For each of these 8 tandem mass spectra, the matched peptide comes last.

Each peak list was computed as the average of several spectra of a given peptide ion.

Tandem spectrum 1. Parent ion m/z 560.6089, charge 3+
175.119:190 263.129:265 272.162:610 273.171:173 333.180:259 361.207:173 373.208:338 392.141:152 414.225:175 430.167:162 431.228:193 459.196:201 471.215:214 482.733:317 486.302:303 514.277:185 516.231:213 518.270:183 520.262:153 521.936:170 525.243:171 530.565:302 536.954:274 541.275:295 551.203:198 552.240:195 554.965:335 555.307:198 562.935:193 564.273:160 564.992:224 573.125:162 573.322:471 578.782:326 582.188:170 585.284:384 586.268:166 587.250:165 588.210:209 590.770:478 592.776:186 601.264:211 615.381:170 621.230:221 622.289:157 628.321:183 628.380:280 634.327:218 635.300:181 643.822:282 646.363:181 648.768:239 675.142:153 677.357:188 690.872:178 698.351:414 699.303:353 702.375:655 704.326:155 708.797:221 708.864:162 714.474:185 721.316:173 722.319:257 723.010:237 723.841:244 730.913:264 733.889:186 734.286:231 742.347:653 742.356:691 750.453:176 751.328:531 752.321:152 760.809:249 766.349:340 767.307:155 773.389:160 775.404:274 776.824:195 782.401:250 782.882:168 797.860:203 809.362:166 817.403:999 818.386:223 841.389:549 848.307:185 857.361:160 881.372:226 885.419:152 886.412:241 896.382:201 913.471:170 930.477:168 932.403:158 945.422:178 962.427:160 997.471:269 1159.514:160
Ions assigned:
m/z 175.119: y1
m/z 272.162: y2
m/z 273.171: y2 iso1
m/z 373.208: y3
m/z 459.196: b4
m/z 486.302: y4
m/z 555.307: y5-H2O
m/z 573.322: y5
m/z 587.250: b5
m/z 702.375: y6
m/z 723.841: y12-NH3²⁺
m/z 817.403: y7
m/z 913.471: y8-NH3
m/z 930.477: y8
Call: SELEQYLDESLTPR
Match confidence: near certain, 99%

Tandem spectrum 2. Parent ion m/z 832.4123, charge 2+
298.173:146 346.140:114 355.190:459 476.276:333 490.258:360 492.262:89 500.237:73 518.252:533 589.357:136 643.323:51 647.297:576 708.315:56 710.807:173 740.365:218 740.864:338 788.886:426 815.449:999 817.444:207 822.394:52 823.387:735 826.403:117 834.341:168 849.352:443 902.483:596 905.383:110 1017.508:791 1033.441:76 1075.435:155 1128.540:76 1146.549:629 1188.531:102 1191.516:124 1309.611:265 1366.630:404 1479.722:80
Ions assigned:
m/z 298.173: b3
m/z 355.190: b4
m/z 476.276: y4
m/z 490.258: a5
m/z 500.237: b5-H2O
m/z 518.252: b5
m/z 589.357: y5
m/z 647.297: b6
m/z 740.365: y13²⁺
m/z 740.864: y13²⁺ iso1
m/z 788.886: y14²⁺
m/z 815.449: y7
m/z 823.387: precursor-H2O²⁺
m/z 849.352: b8
m/z 902.483: y8
m/z 1017.508: y9
m/z 1075.435: b10
m/z 1128.540: y10-H2O
m/z 1146.549: y10
m/z 1188.531: b11
m/z 1309.611: y11
m/z 1366.630: y12
m/z 1479.722: y13
Call: SPLGYEDSPEITVTR
Match confidence: near certain, 99%

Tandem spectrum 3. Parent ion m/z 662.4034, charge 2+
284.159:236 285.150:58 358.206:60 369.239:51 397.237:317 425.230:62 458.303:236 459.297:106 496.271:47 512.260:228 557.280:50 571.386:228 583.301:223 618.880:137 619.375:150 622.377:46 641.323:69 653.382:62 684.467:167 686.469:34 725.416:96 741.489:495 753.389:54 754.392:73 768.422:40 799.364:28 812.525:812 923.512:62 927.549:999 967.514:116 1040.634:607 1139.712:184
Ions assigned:
m/z 284.159: b3
m/z 397.237: b4
m/z 425.230: PVLD internal
m/z 458.303: y4
m/z 496.271: PVLDA internal
m/z 512.260: b5
m/z 571.386: y5
m/z 583.301: b6
m/z 618.880: y12²⁺
m/z 619.375: y12²⁺ iso1
m/z 684.467: y6
m/z 741.489: y7
m/z 812.525: y8
m/z 923.512: b10
m/z 927.549: y9
m/z 1040.634: y10
m/z 1139.712: y11
Call: SPVLDAGLLGLLR
Match confidence: near certain, 99%

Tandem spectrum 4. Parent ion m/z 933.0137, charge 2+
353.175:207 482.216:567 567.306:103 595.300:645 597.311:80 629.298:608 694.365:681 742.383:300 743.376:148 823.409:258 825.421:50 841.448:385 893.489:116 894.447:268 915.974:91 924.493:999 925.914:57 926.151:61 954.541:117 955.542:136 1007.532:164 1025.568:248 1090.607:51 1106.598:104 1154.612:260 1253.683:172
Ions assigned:
m/z 353.175: b3-NH3
m/z 482.216: b4-NH3
m/z 595.300: b5-NH3
m/z 629.298: y5
m/z 694.365: b6-NH3
m/z 742.383: y6
m/z 743.376: y6 iso1
m/z 823.409: b7-NH3
m/z 841.448: y7
m/z 894.447: b8-NH3
m/z 924.493: precursor-NH3²⁺
m/z 954.541: y8
m/z 955.542: y8 iso1
m/z 1007.532: b9-NH3
m/z 1025.568: y9
m/z 1090.607: y10-CH4SO
m/z 1106.598: b10-NH3
m/z 1154.612: y10
m/z 1253.683: y11
Call: QIQELVEAIVLPM(ox)THK
Match confidence: very likely, 90%

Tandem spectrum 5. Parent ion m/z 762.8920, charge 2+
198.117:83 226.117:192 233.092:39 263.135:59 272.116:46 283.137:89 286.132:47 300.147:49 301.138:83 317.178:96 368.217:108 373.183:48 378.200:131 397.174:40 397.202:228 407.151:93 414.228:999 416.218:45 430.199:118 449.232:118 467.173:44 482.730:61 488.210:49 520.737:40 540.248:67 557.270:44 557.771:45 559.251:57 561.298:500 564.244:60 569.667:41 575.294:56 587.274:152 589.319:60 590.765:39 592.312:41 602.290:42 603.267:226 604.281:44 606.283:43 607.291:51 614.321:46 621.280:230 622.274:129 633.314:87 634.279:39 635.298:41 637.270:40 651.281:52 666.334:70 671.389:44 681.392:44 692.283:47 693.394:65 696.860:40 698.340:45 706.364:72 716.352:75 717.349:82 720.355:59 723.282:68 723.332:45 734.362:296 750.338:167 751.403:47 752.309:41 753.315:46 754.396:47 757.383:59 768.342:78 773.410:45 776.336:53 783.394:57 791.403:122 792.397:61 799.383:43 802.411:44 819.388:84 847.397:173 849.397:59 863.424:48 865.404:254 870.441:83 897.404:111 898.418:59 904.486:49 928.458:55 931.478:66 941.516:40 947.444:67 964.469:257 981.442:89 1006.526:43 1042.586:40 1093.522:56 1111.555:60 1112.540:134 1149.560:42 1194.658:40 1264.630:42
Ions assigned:
m/z 198.117: PQ-CO internal
m/z 226.117: PQ internal
m/z 283.137: PQG internal
m/z 286.132: GDI internal
m/z 317.178: y3
m/z 373.183: FPQ internal
m/z 378.200: b3
m/z 397.202: y4-NH3
m/z 407.151: YAGD internal
m/z 414.228: y4
m/z 430.199: FPQG internal
m/z 449.232: b4
m/z 561.298: y5
m/z 603.267: b6-H2O
m/z 621.280: b6
m/z 622.274: b6 iso1
m/z 706.364: a7
m/z 716.352: b7-H2O
m/z 734.362: b7
m/z 791.403: y7
m/z 792.397: y7 iso1
m/z 847.397: b8-H2O
m/z 865.404: b8
m/z 904.486: y8
m/z 964.469: b9
m/z 1093.522: b10-H2O
Call: TLYAGDIMVFPQGL
Match confidence: near certain, 99%

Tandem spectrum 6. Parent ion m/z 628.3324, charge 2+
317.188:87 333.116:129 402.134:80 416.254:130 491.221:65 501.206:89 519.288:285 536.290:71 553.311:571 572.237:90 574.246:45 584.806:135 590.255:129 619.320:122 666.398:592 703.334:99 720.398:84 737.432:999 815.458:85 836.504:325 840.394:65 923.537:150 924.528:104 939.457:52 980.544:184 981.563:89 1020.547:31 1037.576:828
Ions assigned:
m/z 317.188: y3
m/z 333.116: b4
m/z 402.134: b5-H2O
m/z 416.254: y4
m/z 501.206: b6-H2O
m/z 519.288: y11²⁺
m/z 536.290: y5-NH3
m/z 553.311: y5
m/z 572.237: b7-H2O
m/z 584.806: y12²⁺
m/z 590.255: b7
m/z 619.320: precursor-H2O²⁺
m/z 666.398: y6
m/z 703.334: b8
m/z 720.398: y7-NH3
m/z 737.432: y7
m/z 836.504: y8
m/z 840.394: b9
m/z 923.537: y9
m/z 924.528: y9 iso1
m/z 939.457: b10
m/z 980.544: y10
m/z 981.563: y10 iso1
m/z 1020.547: y11-NH3
m/z 1037.576: y11
Call: SMGGSVAIHVAAR
Match confidence: near certain, 99%

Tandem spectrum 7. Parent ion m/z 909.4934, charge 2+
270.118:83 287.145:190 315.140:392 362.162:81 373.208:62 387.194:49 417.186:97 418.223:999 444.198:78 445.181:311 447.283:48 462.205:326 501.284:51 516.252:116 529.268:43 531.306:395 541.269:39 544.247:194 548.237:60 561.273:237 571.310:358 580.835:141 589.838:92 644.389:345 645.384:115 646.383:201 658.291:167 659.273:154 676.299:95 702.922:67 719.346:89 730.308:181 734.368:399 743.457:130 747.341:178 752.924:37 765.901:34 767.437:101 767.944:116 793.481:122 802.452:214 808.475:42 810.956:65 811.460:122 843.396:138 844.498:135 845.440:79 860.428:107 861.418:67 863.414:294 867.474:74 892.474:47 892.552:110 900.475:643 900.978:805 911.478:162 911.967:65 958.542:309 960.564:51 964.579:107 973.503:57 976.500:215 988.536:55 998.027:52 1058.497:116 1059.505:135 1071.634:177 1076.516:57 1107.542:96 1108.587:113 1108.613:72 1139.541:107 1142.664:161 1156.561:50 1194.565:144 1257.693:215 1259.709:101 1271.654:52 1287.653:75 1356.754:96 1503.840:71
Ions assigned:
m/z 287.145: a2
m/z 315.140: b2
m/z 362.162: FVD internal
m/z 418.223: y4
m/z 444.198: b3-H2O
m/z 445.181: b3-NH3
m/z 462.205: b3
m/z 531.306: y5
m/z 544.247: b4-NH3
m/z 548.237: WFVD internal
m/z 561.273: b4
m/z 644.389: y6
m/z 645.384: y6 iso1
m/z 658.291: b5-H2O
m/z 659.273: b5-NH3
m/z 676.299: b5
m/z 719.346: a6
m/z 730.308: b6-NH3
m/z 743.457: y7
m/z 747.341: b6
m/z 843.396: b7-NH3
m/z 844.498: y8
m/z 860.428: b7
m/z 861.418: b7 iso1
m/z 900.475: precursor-H2O²⁺
m/z 900.978: precursor-NH3²⁺
m/z 958.542: y9
m/z 1071.634: y10
m/z 1142.664: y11
m/z 1156.561: b10-H2O
m/z 1257.693: y12
m/z 1287.653: b11
m/z 1356.754: y13
Call: QWFVDALNTVLLPSSK
Match confidence: near certain, 99%

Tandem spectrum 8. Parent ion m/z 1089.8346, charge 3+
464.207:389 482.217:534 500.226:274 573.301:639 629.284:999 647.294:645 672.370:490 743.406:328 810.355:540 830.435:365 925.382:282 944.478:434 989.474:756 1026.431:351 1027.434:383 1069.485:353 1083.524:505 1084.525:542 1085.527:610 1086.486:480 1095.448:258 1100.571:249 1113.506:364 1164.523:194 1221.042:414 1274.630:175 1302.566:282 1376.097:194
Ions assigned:
m/z 500.226: b5-NH3
m/z 573.301: y5
m/z 647.294: b6-NH3
m/z 672.370: y6
m/z 743.406: y7
m/z 810.355: b7-NH3
m/z 830.435: y8
m/z 925.382: b8-NH3
m/z 944.478: y9
m/z 989.474: y20²⁺
m/z 1026.431: b9-NH3
m/z 1027.434: b9-NH3 iso1
m/z 1069.485: y21²⁺
m/z 1100.571: y11
m/z 1221.042: y24²⁺
m/z 1274.630: y13
m/z 1302.566: y25²⁺
m/z 1376.097: y26²⁺
Call: QLSSTFYDTSC(cam)PSAM(ox)STISSGVNSAVAQQAR
Match confidence: very likely, 90%

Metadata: The sample analysed here came from Zea mays. MS/MS fragmentation: CID.